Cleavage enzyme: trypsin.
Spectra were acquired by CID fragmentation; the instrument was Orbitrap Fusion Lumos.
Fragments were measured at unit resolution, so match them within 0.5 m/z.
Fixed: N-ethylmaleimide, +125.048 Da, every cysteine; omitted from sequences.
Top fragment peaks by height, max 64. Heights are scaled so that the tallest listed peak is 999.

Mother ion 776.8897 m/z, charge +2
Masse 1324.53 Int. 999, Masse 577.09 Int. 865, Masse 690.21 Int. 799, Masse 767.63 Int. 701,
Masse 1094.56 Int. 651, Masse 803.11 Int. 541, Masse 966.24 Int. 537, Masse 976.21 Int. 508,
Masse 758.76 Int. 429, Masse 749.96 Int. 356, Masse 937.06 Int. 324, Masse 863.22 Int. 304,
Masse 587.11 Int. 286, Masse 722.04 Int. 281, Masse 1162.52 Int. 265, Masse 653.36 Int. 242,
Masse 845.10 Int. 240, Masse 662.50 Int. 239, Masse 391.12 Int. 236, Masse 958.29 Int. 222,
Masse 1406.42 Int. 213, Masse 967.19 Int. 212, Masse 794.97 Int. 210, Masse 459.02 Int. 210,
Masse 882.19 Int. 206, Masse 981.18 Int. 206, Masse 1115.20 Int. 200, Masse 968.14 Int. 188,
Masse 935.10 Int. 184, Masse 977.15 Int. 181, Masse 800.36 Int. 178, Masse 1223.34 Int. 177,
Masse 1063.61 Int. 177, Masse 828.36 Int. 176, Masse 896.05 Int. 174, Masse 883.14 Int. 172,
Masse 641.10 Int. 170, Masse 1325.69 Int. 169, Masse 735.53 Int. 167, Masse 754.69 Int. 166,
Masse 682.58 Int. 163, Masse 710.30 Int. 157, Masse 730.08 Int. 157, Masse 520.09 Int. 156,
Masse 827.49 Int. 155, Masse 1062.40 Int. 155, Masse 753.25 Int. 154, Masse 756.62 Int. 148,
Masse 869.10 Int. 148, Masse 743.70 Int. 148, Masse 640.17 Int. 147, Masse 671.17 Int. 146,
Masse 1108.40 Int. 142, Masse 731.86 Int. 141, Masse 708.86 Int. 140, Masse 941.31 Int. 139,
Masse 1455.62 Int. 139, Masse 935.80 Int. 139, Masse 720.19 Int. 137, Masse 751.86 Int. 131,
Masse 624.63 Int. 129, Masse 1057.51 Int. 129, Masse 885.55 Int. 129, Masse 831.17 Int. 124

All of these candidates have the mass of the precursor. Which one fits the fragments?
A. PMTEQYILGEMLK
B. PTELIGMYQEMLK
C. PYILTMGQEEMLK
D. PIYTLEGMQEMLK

Final answer: A, PMTEQYILGEMLK.

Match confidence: almost certain, 99%
What each peak is:
391.12,y3
459.02,b4
520.09,y4
577.09,y5
587.11,b5
690.21,y6
749.96,b6
767.63,precursor-H2O++
803.11,y7
845.10,b7-H2O
863.22,b7
958.29,b8-H2O
966.24,y8
967.19,y8 13C
976.21,b8
977.15,b8 13C
1094.56,y9
1162.52,b10
1223.34,y10
1324.53,y11
1325.69,y11 13C
1406.42,b12
1455.62,y12